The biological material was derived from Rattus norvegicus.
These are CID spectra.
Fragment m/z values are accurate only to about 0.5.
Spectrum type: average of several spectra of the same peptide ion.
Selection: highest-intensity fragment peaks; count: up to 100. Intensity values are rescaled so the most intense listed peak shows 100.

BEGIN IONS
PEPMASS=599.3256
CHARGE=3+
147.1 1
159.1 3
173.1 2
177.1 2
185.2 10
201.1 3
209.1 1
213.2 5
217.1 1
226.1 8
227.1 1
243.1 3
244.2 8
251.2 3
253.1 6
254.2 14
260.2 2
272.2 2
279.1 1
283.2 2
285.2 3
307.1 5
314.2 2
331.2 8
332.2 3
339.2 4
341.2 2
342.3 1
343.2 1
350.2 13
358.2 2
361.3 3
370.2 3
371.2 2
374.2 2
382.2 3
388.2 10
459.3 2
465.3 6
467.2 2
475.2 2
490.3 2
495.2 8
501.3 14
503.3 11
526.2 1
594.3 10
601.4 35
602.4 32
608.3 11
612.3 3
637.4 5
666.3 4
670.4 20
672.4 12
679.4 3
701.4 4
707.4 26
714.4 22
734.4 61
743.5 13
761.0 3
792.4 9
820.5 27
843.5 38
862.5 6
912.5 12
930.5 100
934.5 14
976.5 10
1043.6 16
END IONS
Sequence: VLHDEILNKPM[+15.9949]ETLK
Confidence: 99%
PTMs: oxidation on M11
Chemical formula: C79H134N20O25S
Theoretical neutral mass: 1794.9550 Da
Intensity explained: 37%
Organism: Rattus norvegicus
Assigned peaks: y1 147.1, a2 185.2, b2 213.2, y2 260.2, b3 350.2, y3 361.3, b4 465.3, y4 490.3, b5 594.3, y10++ 601.4, y5 637.4, y11++ 666.3, a6 679.4, b6 707.4, y6 734.4, y13++ 792.4, b7 820.5, y7 862.5, b8 934.5, y8 976.5